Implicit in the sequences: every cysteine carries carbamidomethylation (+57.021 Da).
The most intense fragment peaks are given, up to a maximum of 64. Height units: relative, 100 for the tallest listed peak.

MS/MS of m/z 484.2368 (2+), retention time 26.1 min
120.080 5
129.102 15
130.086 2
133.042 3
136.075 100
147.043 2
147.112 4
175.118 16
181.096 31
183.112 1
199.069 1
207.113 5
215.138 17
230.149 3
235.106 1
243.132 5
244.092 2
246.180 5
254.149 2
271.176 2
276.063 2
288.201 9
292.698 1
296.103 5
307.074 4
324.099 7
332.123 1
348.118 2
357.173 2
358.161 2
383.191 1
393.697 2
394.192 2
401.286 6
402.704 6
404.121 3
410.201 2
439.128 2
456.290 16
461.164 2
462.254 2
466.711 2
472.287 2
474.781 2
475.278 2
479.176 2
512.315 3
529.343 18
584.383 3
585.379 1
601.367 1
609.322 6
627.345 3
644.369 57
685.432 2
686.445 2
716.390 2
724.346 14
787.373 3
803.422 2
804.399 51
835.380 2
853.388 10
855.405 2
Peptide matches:
1. YCDQLLR - 99%
Molecular formula: C41H66N12O13S
Calculated mass: 966.4593 Da
Mass error: -0.3 ppm
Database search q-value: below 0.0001
Protein: Cullin-1 (cul-1, Q17389)
Protein positions: 429-435
Measured neutral mass: 966.459 Da
Order not shown by the fragments: none
What each peak is:
133.042  Imm-C(cam)
136.075  Imm-Y
175.118  y1
244.092  internal-DQ
271.176  y2-NH3
276.063  internal-CD
288.201  y2
296.103  a2
324.099  b2
357.173  internal-DQL
393.697  y6-H2O^2
394.192  y6-NH3^2
401.286  y3
402.704  y6^2
404.121  internal-CDQ
439.128  b3
512.315  y4-NH3
529.343  y4
627.345  y5-NH3
644.369  y5
787.373  y6-NH3
804.399  y6

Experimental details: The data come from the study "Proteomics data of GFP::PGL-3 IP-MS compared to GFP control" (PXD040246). The origin of the sample is Caenorhabditis elegans. Experimental condition: material: embryos; treatment: heat stress (26 °C); extract: GFP-Trap immunoprecipitation. Digestion protease: trypsin. Spectra from Orbitrap Exploris 480, fragmentation method HCD.